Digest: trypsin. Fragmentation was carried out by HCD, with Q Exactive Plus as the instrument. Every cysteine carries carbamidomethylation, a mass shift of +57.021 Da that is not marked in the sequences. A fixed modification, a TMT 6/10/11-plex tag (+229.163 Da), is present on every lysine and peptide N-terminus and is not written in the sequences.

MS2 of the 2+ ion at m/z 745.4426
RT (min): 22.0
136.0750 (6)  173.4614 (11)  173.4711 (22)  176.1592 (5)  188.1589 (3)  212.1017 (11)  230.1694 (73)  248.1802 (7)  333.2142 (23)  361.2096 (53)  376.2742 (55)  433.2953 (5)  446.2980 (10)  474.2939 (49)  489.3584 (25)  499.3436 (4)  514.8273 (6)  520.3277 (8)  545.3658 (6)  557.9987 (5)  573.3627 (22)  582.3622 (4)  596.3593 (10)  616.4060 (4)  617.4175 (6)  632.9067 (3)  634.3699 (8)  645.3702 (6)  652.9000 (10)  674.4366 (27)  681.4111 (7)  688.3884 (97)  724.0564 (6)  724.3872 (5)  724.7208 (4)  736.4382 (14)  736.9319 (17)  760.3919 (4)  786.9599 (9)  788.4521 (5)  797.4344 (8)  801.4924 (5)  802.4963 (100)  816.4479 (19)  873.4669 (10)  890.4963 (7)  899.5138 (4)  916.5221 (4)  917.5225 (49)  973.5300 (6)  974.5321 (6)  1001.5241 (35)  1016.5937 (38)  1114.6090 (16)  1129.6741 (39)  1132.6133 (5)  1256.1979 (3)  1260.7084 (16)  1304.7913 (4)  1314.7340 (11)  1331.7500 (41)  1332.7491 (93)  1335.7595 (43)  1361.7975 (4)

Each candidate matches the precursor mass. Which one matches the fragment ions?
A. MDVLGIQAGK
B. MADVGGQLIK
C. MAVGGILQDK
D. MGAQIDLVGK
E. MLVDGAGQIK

E fits best. b and y ion matches: 7 for A, 7 for B, 5 for C, 5 for D and 16 for E.

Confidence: almost certain, 99%
Peak annotations: {"376.2742": "y1", "489.3584": "y2", "617.4175": "y3", "674.4366": "y4", "802.4963": "y6", "917.5225": "y7", "1016.5937": "y8", "1129.6741": "y9", "361.2096": "b1", "474.2939": "b2", "573.3627": "b3", "688.3884": "b4", "816.4479": "b6", "873.4669": "b7", "1001.5241": "b8", "1114.6090": "b9", "899.5138": "y7-H2O", "333.2142": "a1", "446.2980": "a2", "545.3658": "a3", "788.4521": "a6", "973.5300": "a8", "736.4382": "prec-H2O(2+)", "736.9319": "prec-NH3(2+)", "230.1694": "tag ion", "974.5321": "a8 M+1"}